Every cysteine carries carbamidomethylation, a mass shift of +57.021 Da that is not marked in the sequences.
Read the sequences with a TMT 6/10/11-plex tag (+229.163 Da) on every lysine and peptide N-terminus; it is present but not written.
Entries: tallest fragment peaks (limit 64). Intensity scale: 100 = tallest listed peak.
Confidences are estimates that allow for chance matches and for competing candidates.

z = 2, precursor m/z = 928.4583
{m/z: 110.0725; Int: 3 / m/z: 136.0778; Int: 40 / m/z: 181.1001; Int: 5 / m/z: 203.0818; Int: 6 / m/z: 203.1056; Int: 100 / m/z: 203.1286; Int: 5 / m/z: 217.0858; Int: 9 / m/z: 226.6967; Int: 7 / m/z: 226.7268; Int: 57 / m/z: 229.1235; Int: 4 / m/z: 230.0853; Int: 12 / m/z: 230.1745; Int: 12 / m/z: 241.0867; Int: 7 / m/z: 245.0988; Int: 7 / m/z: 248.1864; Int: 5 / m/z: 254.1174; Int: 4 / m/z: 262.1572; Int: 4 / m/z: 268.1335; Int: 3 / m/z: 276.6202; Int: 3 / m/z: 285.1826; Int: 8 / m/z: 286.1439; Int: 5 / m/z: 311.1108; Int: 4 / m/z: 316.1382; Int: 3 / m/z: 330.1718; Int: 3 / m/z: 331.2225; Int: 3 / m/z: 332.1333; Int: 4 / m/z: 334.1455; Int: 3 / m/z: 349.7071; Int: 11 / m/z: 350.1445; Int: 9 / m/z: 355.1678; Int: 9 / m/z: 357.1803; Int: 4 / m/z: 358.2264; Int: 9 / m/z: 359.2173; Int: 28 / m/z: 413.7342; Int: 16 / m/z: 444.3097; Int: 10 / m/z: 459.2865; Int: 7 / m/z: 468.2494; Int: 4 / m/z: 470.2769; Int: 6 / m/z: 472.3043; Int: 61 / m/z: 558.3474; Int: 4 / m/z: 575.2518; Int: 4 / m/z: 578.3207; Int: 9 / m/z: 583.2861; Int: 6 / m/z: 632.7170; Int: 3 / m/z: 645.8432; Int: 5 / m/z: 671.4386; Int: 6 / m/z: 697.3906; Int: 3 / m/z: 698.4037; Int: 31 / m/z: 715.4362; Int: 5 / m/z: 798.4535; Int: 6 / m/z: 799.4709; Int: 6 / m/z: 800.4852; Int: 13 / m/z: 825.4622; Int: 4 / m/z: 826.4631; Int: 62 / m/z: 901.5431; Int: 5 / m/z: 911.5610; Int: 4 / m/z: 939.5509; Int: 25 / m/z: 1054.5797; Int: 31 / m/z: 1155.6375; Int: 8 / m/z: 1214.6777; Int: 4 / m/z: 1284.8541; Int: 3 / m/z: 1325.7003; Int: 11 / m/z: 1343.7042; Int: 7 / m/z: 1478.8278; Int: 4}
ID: ELPEQIDTSTYM(+15.99)PS, probability 0.99
Mods: oxidation on M12 | Formula: C77[13C]4H127N16[15N]O30S | Monoisotopic mass: 1854.8760 Da | Precursor mass error: +14.0 ppm | Share of listed intensity explained: 65% | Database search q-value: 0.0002 | Residues the ladder does not order: P3-E4, S9-T10, P13-S14
Peak assignments: imm Y (136.0778) | y(2) (203.1056) | internal DT (217.0858) | internal ID (229.1235) | tag ion (230.1745) | internal M(+15.99)P (245.0988) | y(3)-CH4SO (286.1439) | internal YM(+15.99) (311.1108) | internal IDT (330.1718) | a(1) (331.2225) | y(3)-H2O (332.1333) | y(3) (350.1445) | internal PEQ (355.1678) | internal QID (357.1803) | b(1) (359.2173) | a(2) (444.3097) | internal LPEQ (468.2494) | b(2) (472.3043) | internal PEQID (583.2861) | b(4) (698.4037) | b(5) (826.4631) | a(6) (911.5610) | b(6) (939.5509) | b(7) (1054.5797) | b(8) (1155.6375) | b(10)-H2O (1325.7003) | b(10) (1343.7042)

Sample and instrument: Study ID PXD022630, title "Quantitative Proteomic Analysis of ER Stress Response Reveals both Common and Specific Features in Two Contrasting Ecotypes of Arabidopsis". Taxon: Arabidopsis thaliana. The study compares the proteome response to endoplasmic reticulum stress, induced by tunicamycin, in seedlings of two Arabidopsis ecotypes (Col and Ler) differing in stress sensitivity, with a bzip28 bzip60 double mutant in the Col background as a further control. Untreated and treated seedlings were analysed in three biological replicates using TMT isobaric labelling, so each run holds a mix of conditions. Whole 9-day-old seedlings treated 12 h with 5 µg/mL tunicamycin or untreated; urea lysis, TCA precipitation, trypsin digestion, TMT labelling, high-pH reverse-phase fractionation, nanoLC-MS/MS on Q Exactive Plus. Conditions of this sample: material: whole seedlings. Proteolysis was carried out with trypsin. Precursors were fragmented using HCD.